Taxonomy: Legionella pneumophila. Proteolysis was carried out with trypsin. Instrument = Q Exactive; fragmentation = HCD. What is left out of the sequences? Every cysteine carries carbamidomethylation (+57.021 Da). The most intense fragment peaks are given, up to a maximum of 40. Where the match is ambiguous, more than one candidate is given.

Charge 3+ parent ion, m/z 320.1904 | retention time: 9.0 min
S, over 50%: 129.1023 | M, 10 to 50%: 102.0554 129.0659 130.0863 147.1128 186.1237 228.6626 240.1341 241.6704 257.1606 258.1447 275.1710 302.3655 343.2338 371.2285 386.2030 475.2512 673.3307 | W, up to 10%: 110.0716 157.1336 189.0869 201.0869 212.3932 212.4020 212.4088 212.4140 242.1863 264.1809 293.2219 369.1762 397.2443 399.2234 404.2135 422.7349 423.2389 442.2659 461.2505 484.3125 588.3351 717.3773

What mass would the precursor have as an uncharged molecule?
957.549 Da, where the mass equals 3 times (m/z − 1.00728).

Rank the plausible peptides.
LKELAEQK (prob. 0.99)

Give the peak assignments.
129.1023	y1-H2O
386.2030	y3-H2O
258.1447	y2-NH3
147.1128	y1
475.2512	y4
130.0863	y1-NH3
275.1710	y2
257.1606	y2-H2O
343.2338	a3
102.0554	imm. E
371.2285	b3
423.2389	y7 2+
404.2135	y3
242.1863	b2
588.3351	y5
442.2659	KELA internal
484.3125	b4
717.3773	y6

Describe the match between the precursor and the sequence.
The computed m/z is 320.1904; the error is therefore -0.1 ppm.

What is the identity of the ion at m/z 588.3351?
What appears at m/z 588.3351 is y5, namely the last 5 residues (LAEQK), charge 1+.